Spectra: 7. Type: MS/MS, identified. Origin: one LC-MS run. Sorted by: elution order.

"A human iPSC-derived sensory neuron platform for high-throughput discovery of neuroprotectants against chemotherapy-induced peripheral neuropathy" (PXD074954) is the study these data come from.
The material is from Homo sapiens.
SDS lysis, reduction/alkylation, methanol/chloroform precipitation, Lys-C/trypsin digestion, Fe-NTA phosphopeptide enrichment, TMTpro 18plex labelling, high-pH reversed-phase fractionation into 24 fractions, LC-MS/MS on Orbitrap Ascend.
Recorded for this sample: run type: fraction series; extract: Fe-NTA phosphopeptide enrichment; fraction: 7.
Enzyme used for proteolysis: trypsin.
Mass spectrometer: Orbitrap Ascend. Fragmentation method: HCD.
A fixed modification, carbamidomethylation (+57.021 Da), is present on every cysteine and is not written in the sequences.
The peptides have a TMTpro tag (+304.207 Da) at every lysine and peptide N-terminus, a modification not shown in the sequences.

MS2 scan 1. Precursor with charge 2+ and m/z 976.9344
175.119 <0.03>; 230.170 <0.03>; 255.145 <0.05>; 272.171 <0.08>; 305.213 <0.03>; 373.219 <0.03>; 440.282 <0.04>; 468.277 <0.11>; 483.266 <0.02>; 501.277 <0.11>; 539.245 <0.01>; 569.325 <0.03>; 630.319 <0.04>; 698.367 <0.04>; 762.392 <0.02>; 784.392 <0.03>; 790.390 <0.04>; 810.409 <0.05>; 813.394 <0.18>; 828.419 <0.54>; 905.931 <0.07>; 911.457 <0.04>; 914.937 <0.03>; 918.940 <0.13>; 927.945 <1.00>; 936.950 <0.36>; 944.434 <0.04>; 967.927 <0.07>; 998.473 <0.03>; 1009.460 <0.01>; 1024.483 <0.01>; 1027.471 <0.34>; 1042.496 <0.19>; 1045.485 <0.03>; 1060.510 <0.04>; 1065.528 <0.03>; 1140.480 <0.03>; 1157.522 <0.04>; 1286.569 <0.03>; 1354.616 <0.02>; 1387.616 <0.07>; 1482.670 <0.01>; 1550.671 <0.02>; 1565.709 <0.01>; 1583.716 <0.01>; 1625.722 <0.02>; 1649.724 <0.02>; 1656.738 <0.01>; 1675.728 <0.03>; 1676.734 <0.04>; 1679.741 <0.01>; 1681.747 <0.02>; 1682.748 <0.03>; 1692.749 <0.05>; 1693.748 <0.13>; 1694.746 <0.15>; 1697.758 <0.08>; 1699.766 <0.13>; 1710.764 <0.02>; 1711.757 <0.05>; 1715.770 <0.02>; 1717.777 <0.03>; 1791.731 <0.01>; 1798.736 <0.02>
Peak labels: y1 +R at 175.119, y2 +P at 272.171, y3 +T at 373.219, y4 +Q at 501.277, y5 +E at 630.319, y7 +PT at 828.419, y9 +MT[Phospho] at 1140.480, b1 +Y at 468.277, b2 +T at 569.325, b3 +E at 698.367, b4 +D at 813.394, b5 +M at 944.434, y2-NH3 at 255.145, y4-H2O at 483.266, y7-H2O at 810.409, y8-H3PO4 at 911.457, y9-H3PO4 at 1042.496, y10-H3PO4 at 1157.522, y11-H3PO4 at 1286.569, y12-H3PO4 at 1387.616, b6-H3PO4 at 1027.471, b9-H3PO4 at 1354.616, b10-H3PO4 at 1482.670, b11-H3PO4 at 1583.716, a1 at 440.282, precursor-H3PO4++ at 927.945, precursor-H2O++ at 967.927, intact tag at 305.213
Match: YTEDMT[Phospho]PTEQTPR
Posterior probability: 0.95

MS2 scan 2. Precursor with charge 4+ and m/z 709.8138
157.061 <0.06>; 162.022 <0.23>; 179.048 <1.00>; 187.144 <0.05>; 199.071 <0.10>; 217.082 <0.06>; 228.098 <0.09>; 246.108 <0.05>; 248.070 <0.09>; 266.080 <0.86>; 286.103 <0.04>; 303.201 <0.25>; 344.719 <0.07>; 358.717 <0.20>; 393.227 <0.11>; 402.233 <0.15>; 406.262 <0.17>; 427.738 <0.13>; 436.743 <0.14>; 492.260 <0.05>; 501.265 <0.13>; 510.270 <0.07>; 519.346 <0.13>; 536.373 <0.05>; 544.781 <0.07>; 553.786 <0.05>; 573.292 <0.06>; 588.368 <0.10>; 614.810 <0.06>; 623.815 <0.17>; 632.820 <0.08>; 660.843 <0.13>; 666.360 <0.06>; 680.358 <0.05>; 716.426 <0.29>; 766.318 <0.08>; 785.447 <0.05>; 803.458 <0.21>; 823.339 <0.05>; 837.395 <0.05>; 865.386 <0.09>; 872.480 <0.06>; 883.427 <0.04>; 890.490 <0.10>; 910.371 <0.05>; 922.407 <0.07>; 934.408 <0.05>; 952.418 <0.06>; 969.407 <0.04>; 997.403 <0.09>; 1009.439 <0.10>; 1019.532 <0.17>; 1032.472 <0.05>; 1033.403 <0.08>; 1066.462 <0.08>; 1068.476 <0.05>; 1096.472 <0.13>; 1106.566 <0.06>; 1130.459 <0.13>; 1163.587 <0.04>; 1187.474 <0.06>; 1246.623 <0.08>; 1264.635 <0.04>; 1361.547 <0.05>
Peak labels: y1 +C at 179.048, y2 +S at 266.080, y9 at 1033.403, y10 +P at 1130.459, y11 +G at 1187.474, y13 +SS at 1361.547, b1 +T at 406.262, b2 +L at 519.346, y2-H2O at 248.070, y9-CH4SO at 969.407, y10-CH4SO at 1066.462, b3-H3PO4 at 588.368, b4-H3PO4 at 716.426, b5-H3PO4 at 803.458, b5-H2O at 883.427, b6-H3PO4 at 890.490, b7-H3PO4 at 1019.532, b8-H3PO4 at 1106.566, b9-H3PO4 at 1163.587, b10-H3PO4 at 1264.635, int(SE-H2O) at 199.071, int(SE) at 217.082, int(SGT-H2O) at 228.098, int(SGT) at 246.108
Match: TLS[Phospho]QSSESGTLSSGPPGHTM[Oxidation]EVSC
Posterior probability: 0.98

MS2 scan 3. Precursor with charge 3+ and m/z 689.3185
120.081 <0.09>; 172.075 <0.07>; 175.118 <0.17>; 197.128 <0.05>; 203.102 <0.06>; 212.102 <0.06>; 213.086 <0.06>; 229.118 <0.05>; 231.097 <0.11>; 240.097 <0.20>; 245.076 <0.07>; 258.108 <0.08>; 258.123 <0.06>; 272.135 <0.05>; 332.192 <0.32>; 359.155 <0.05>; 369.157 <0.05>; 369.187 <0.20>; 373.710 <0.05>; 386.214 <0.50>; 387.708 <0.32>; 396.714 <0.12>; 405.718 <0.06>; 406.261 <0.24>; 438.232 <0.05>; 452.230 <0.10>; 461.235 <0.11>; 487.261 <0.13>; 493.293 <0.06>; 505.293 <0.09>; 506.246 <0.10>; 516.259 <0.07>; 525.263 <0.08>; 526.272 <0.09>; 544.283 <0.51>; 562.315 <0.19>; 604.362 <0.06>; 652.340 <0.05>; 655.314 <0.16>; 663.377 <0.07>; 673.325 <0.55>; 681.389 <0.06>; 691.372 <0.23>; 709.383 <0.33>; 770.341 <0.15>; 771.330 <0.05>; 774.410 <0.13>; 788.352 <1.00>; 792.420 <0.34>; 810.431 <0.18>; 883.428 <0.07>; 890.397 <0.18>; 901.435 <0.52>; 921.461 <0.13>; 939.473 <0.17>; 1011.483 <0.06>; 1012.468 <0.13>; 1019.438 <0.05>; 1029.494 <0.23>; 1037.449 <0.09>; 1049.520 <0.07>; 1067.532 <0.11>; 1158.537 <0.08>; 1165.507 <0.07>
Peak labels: y1 +R at 175.118, y3 +PN at 386.214, y4 +T at 487.261, y5 +G at 544.283, y6 +E at 673.325, y7 +D at 788.352, y8 +L at 901.435, y9 +Q at 1029.494, y10 +E at 1158.537, b1 +T at 406.261, b2 +S at 493.293, b6 at 1037.449, b7 +Q at 1165.507, y2-NH3 at 272.135, y3-NH3 at 369.187, y5-H2O at 526.272, y6-H2O at 655.314, y7-H2O at 770.341, y7-NH3 at 771.330, y8-H2O at 883.428, y9-H2O at 1011.483, y9-NH3 at 1012.468, y9-H2O++ at 506.246, b3-H3PO4 at 562.315, b4-H3PO4 at 709.383, b5-H3PO4 at 810.431, b5-H2O at 890.397, b6-H3PO4 at 939.473, b6-H2O at 1019.438, b7-H3PO4 at 1067.532, int(TE-CO) at 203.102, int(PN) at 212.102, int(TE-H2O) at 213.086, int(LD) at 229.118, int(TE) at 231.097, int(EQ-H2O) at 240.097, int(DE) at 245.076, int(EQ) at 258.108, int(TEQ) at 359.155, imm(F) at 120.081
Match: TSS[Phospho]FTEQLDEGTPNR
Posterior probability: 0.95

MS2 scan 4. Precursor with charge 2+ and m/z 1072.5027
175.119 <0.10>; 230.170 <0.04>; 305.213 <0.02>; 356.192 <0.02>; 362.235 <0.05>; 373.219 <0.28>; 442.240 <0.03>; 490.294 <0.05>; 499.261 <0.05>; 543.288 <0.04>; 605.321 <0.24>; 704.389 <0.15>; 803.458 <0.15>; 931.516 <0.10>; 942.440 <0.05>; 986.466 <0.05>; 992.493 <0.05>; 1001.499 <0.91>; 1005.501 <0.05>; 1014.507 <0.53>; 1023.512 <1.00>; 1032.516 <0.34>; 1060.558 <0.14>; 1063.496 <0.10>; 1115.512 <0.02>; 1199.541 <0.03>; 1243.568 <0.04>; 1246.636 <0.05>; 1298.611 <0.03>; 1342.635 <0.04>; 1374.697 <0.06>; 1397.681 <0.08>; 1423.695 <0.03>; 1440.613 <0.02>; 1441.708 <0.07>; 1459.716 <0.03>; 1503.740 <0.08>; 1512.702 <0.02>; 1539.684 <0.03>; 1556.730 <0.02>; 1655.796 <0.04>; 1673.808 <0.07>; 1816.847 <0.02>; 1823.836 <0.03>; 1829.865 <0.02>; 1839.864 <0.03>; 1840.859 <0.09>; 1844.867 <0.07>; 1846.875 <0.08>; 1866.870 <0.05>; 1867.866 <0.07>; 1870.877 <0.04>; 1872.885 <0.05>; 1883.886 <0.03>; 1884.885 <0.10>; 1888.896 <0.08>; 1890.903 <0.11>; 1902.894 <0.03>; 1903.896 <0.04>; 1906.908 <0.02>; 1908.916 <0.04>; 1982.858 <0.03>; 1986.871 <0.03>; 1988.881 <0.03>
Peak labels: y1 +R at 175.119, y3 +PT at 373.219, y11 at 1440.613, y12 +V at 1539.684, b1 +G at 362.235, b2 +Q at 490.294, b3 +D at 605.321, b4 +V at 704.389, b5 +V at 803.458, b6 +Q at 931.516, b7 +E at 1060.558, b8 +W at 1246.636, b9 +Q at 1374.697, b10 +E at 1503.740, y3-NH3 at 356.192, y4-H3PO4 at 442.240, y5-H3PO4 at 543.288, y8-H3PO4 at 986.466, y9-H3PO4 at 1115.512, y10-H3PO4 at 1243.568, y11-H3PO4 at 1342.635, y12-H3PO4 at 1441.708, y13-H3PO4 at 1556.730, b12-H3PO4 at 1673.808, precursor-H3PO4++ at 1023.512, precursor-H2O++ at 1063.496, intact tag at 305.213
Match: GQDVVQEWQETS[Phospho]PTR
Posterior probability: 0.95

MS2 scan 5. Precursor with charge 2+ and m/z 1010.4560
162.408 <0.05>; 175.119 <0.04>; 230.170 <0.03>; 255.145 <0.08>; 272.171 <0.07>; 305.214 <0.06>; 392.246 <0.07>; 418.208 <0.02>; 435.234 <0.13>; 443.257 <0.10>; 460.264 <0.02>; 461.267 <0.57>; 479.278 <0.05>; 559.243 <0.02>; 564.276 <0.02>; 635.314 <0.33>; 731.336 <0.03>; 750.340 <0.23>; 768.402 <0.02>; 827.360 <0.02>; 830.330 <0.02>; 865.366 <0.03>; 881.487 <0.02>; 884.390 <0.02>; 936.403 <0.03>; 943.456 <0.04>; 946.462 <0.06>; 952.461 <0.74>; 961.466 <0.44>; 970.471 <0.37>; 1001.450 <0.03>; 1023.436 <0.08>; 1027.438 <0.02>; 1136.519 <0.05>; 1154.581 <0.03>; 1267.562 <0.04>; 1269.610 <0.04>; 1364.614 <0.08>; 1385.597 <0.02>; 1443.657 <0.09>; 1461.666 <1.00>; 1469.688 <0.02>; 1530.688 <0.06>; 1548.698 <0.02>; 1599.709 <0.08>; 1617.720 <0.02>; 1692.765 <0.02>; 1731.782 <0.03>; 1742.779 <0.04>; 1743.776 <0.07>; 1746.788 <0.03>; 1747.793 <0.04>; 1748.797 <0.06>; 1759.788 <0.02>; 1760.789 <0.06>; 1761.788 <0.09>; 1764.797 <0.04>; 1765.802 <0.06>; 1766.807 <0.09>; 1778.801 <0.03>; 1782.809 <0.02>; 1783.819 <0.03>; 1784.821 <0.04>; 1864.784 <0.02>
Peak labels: y1 +R at 175.119, y2 +P at 272.171, y3 +Y at 435.234, y4 +E at 564.276, y5 +A at 635.314, y6 +D at 750.340, y7 +D at 865.366, y8 +A at 936.403, y9 +S at 1023.436, y10 +L at 1136.519, y11 +M at 1267.562, y12 +P at 1364.614, y13 +P at 1461.666, y13++ at 731.336, b1 +S at 392.246, b2 +S[Phospho] at 559.243, b5 +PPM at 884.390, b10 at 1385.597, y2-NH3 at 255.145, y3-NH3 at 418.208, y13-H2O at 1443.657, y14-H3PO4 at 1530.688, b2-H3PO4 at 461.267, precursor-H3PO4++ at 961.466, precursor-H2O++ at 1001.450, intact tag at 305.214
Match: SS[Phospho]PPMLSADDAEYPR
Posterior probability: 0.99

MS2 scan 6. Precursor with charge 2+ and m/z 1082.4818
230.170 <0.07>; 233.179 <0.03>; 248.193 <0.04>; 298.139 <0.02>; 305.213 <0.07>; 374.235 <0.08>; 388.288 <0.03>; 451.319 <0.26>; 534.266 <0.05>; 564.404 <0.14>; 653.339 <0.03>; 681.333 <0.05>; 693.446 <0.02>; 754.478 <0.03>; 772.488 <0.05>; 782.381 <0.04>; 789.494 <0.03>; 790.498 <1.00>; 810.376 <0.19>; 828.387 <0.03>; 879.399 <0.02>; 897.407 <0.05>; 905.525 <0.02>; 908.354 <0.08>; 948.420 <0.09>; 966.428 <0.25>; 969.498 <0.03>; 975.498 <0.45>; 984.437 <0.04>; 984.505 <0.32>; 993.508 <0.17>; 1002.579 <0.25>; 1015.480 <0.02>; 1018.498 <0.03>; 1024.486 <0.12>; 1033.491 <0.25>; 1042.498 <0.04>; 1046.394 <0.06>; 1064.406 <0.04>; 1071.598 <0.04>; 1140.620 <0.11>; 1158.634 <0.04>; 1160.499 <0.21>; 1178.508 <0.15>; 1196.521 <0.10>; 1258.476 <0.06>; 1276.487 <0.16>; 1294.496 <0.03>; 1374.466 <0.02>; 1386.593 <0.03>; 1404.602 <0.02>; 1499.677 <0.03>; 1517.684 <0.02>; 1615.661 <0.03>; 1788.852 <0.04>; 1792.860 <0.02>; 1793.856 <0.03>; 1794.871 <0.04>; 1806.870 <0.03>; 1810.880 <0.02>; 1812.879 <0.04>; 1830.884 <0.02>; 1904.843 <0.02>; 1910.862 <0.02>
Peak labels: y1 +K at 451.319, y2 +L at 564.404, y3 +E at 693.446, y4 +P at 790.498, y5 +D at 905.525, y6 +P at 1002.579, b4 at 908.354, b8 at 1374.466, y4-H2O at 772.488, y7-H3PO4 at 1071.598, y8-H3PO4 at 1158.634, b2-H3PO4 at 534.266, b3-H3PO4 at 681.333, b4-H3PO4 at 810.376, b5-H3PO4 at 897.407, b6-H3PO4 at 1064.406, b8-H3PO4 at 1276.487, b11-H3PO4 at 1615.661, precursor-H3PO4++ at 1033.491, intact tag at 305.213
Match: S[Phospho]CFESS[Phospho]PDPELK
Posterior probability: 0.99

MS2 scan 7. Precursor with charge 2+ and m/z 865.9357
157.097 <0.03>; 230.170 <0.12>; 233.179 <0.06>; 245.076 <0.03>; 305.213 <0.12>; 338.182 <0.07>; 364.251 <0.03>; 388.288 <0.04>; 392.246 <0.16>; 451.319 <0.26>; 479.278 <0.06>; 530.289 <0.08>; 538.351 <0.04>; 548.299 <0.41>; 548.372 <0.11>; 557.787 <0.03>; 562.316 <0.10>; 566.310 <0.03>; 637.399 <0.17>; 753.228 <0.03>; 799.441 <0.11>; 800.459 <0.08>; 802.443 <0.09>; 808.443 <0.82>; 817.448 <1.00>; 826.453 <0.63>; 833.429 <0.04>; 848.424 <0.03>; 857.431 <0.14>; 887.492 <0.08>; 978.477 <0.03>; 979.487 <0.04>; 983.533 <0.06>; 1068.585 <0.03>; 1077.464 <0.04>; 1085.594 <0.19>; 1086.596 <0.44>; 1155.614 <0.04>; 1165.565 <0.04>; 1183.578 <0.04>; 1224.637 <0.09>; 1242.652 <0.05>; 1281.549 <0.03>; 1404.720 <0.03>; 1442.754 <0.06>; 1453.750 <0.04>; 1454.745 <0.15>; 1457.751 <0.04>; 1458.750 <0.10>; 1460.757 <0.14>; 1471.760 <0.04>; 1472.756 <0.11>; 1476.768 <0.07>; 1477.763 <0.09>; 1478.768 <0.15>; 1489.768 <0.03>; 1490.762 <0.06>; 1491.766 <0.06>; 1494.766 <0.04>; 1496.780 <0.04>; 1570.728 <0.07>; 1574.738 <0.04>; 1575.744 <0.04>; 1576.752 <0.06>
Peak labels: y1 +K at 451.319, y2 +W at 637.399, y3 +Y at 800.459, y4 +S at 887.492, y6 +PT at 1085.594, b1 +S at 392.246, b2 +S at 479.278, b3-H3PO4 at 548.299, b6-H3PO4 at 833.429, a1 at 364.251, intact tag at 305.213
Match: SSS[Phospho]PTSYWK
Posterior probability: 0.95